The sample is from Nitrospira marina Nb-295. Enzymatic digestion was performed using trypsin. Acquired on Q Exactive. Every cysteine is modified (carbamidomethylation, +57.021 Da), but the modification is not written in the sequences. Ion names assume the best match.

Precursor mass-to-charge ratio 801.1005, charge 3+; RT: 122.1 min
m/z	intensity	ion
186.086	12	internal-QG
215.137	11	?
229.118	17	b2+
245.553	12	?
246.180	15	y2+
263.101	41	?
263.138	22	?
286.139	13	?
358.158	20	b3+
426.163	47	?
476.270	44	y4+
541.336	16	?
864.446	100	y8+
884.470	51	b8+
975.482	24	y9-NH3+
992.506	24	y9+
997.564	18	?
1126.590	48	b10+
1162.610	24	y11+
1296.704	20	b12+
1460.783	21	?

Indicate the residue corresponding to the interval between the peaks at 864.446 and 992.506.
The gap comes to 128.060. The residue that fits is glutamine (Q), residue mass 128.059.

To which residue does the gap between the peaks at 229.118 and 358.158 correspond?
The step is 129.040; glutamate (E) has residue mass 129.043 and matches it.

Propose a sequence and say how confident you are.
LDEVKDALLEIGIQGMTVTEVK
ID confidence: almost certain

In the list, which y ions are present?
y2, y4, y8, y9 and y11.

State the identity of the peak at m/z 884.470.
Peak m/z 884.470 -> b8+: the first 8 residues (LDEVKDAL), charge 1+.